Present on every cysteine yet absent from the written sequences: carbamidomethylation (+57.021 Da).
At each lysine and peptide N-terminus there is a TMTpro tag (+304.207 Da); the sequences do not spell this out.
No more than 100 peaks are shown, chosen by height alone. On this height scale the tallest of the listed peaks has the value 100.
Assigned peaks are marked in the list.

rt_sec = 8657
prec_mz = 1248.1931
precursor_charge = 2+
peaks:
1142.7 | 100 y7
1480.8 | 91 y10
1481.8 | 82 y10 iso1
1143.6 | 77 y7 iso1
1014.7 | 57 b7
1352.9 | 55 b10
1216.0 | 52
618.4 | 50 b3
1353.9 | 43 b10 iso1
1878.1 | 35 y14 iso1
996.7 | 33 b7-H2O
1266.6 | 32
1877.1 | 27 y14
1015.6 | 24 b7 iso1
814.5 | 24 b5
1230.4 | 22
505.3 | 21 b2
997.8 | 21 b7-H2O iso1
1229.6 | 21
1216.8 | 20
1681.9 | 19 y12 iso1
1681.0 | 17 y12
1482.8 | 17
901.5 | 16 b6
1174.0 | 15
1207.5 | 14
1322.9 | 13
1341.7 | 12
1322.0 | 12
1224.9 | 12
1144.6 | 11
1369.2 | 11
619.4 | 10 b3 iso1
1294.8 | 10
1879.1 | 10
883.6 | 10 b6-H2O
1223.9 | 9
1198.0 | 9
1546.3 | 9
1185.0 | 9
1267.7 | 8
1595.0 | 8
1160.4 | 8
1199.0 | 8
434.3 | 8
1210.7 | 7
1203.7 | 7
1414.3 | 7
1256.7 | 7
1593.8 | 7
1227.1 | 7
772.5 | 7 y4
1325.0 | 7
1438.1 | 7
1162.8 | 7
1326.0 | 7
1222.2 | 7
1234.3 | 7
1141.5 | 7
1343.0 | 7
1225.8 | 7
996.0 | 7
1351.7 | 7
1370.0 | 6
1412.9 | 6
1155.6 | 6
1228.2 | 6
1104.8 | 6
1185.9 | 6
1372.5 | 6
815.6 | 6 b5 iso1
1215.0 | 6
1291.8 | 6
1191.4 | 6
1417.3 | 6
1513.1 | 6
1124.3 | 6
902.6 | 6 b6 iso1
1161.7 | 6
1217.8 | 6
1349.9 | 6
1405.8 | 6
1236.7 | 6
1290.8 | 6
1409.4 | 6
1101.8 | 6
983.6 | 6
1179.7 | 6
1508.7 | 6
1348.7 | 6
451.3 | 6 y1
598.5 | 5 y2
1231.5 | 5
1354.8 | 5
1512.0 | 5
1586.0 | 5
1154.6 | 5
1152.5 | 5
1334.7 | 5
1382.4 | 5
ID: EALPVSLPQIPCLSSFK with an M+1 precursor [favoured]; EALPVSLPQ[Deamidated]IPCLSSFK [outside chance]
A deamidated peptide is hard to tell from a heavier isotope of the unmodified one.
Neutral mass: 2494.372 Da (M+1 peak)

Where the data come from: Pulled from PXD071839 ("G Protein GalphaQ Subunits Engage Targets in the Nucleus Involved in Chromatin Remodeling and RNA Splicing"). Material from Homo sapiens was analysed. Sample conditions: strain: HEK293A; material: cells; extract: streptavidin pulldown of biotinylated proteins; multiplexed conditions: Galphaq(Q209L)-TurboID, Galphaq(wild type)-TurboID, TurboID-CaaX control. Protein cleavage by trypsin. The mass spectrometer used was Orbitrap Fusion, with CID as the fragmentation method. Fragment masses are of low resolution, good to about 0.5 m/z.